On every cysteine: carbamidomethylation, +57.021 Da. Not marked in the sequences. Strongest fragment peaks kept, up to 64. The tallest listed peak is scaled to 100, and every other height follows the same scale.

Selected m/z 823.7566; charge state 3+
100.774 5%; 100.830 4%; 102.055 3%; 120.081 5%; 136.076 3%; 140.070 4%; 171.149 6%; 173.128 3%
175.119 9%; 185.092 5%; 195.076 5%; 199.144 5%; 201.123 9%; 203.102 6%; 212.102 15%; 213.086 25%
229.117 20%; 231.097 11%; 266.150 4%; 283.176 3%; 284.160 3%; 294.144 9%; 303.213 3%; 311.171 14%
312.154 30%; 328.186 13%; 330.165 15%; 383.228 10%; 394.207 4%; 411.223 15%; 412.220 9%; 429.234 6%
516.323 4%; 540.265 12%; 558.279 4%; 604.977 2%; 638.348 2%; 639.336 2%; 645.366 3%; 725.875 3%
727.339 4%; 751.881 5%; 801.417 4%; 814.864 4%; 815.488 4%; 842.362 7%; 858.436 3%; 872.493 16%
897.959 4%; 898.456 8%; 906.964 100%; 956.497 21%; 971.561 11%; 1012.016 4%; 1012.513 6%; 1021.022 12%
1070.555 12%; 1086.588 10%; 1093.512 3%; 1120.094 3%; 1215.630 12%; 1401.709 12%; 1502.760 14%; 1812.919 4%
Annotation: y1 +R = 175.119, y2 +K = 303.213, y4 +NV = 516.323, y5 +E = 645.366, y8 +GGL = 872.493, y9 +V = 971.561, y10 +D = 1086.588, y11 +E = 1215.630, y12 +W = 1401.709, y13 +T = 1502.760, y13²⁺ = 751.881, y14²⁺ +V = 801.417, y15²⁺ +N = 858.436, y16 +P = 1812.919, y16²⁺ = 906.964, y17²⁺ +V = 956.497, y18²⁺ +E = 1021.022, y19²⁺ +V = 1070.555, y20²⁺ +V = 1120.094, b2 +ET = 231.097, b3 +V = 330.165, b4 +V = 429.234, b5 +E = 558.279, y16-H2O²⁺ = 897.959, y16-NH3²⁺ = 898.456, y18-H2O²⁺ = 1012.016, y18-NH3²⁺ = 1012.513, b2-H2O = 213.086, b3-H2O = 312.154, b4-H2O = 411.223, b5-H2O = 540.265, b6-H2O = 639.336, a1 = 102.055, a2 = 203.102, internal-VV-CO = 171.149, internal-TV-CO = 173.128, internal-VV = 199.144, internal-TV = 201.123, internal-PN = 212.102, internal-VE = 229.117, internal-VPN = 311.171, internal-VVE = 328.186, internal-PNVT = 412.220, internal-PNVTWE = 727.339
Call: ETVVEVPNVTWEDVGGLENVKR (0.99)
Mods: none | Formula: C108H173N29O37 | Mass error: -2.7 ppm | Explained intensity: 85% | Cleavages seen: 17 of 21 | Source protein: Uncharacterized protein (AXG93_1200s1510, A0A176WJS4) | Position in protein: 478-499

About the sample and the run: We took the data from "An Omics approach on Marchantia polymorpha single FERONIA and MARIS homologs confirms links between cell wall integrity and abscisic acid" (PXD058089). Species: Marchantia polymorpha. Experimental condition: run type: fraction series; material: thallus with rhizoids; pooled conditions: Tak-1, Tak-2, Mpfer-1, Mpmri-1; extract: strong cation exchange fractionation; fraction: SCX fraction 5. The enzyme used for digestion was trypsin. The peptide ions were fragmented by HCD; the mass spectrometer was Q Exactive Plus.